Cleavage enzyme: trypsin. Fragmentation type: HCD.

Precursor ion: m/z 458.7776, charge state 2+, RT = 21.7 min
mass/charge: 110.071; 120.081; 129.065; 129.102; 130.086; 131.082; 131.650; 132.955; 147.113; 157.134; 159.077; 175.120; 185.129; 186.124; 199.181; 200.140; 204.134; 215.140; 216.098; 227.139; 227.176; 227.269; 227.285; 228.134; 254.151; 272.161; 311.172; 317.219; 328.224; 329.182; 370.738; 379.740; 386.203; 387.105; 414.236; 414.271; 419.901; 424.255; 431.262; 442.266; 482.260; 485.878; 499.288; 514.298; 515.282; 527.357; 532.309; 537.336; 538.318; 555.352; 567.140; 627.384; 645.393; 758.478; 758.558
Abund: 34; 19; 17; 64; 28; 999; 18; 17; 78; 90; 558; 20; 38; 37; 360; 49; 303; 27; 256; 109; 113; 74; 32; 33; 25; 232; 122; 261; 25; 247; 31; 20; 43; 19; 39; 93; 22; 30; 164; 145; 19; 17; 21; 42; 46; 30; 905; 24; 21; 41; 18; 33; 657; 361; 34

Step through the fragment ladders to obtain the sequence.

From precursor m/z 458.7776 and charge 2+, the neutral mass comes to 915.541 Da.

From a start of water plus a proton (19.018), the y ions read from the C-terminal end:
y1 147.113: +128.095 = K
y2 204.134: +57.021 = G
y3 317.219: +113.085 = L/I
y4 431.262: +114.043 = N
y5 532.309: +101.047 = T
y6 645.393: +113.084 = L/I
y7 758.478: +113.085 = L/I
From the last y ion to the intact peptide (MH+): 158.07 = a mass that would fit A + S, or G + T

Reading the b ions from the N-terminus, with a proton (1.007) as the start:
b2 159.077: +158.070 = a mass that would fit A + S, or G + T
b3 272.161: +113.084 = L/I

Sequence with mass gaps: {158.070}LLTNLGK. Leu and Ile weigh the same, so both are written L.

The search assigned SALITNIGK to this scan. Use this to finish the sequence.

SA weighs 158.069, for the gap of 158.070.
The whole peptide comes to 915.539 Da, against 915.541 measured.

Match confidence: 0.99
Explained peaks: 131.082 [a2]; 532.309 [y5]; 645.393 [y6]; 159.077 [b2]; 758.478 [y7]; 199.181 [int LI-CO]; 204.134 [y2]; 317.219 [y3]; 216.098 [int TN]; 329.182 [int ITN]; 272.161 [b3]; 431.262 [y4]; 442.266 [int LITN]; 311.172 [int ITN-H2O]; 227.176 [int LI]; 157.134 [int AL-CO]; 147.113 [y1]; 129.102 [y1-H2O]; 200.140 [int NI-CO]; 515.282 [y5-NH3]; 386.203 [int TNIG]; 514.298 [y5-H2O]; 414.236 [y4-NH3]; 185.129 [int AL]; 186.124 [y2-H2O]; 228.134 [int NI]; 627.384 [y6-H2O]; 370.738 [y7-H2O²⁺]; 130.086 [y1-NH3]; 215.140 [int IT]; 254.151 [b3-H2O]; 328.224 [int LIT]; 379.740 [y7²⁺]